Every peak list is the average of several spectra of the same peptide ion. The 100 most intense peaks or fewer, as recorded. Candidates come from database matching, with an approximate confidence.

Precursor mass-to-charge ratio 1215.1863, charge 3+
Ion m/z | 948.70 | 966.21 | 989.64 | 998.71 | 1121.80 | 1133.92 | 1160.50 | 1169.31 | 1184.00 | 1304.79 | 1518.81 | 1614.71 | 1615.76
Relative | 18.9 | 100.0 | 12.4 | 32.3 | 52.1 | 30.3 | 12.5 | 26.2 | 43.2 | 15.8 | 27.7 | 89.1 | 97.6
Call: ESGDTPKREEDEQEANDVPDLVENFEEVS(+79.97)KE
Estimated confidence: possible
Could also be: ESGDT(+79.97)PKREEDEQEANDVPDLVENFEEVSKE (unlikely); ES(+79.97)GDTPKREEDEQEANDVPDLVENFEEVSKE (unlikely)
Identified fragments (first sequence):
mz,ion
966.21,b17++
1615.76,y14-H3PO4+
1614.71,y13+
1121.80,b20++
1169.31,b21-H2O++
948.70,b25+++
1304.79,y11-H3PO4+
1160.50,b30-H2O+++ or b30-NH3+++

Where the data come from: Sample: Plasmodium falciparum. The spectra were recorded with CID fragmentation. The fragment scans are low resolution (about ±0.5 m/z).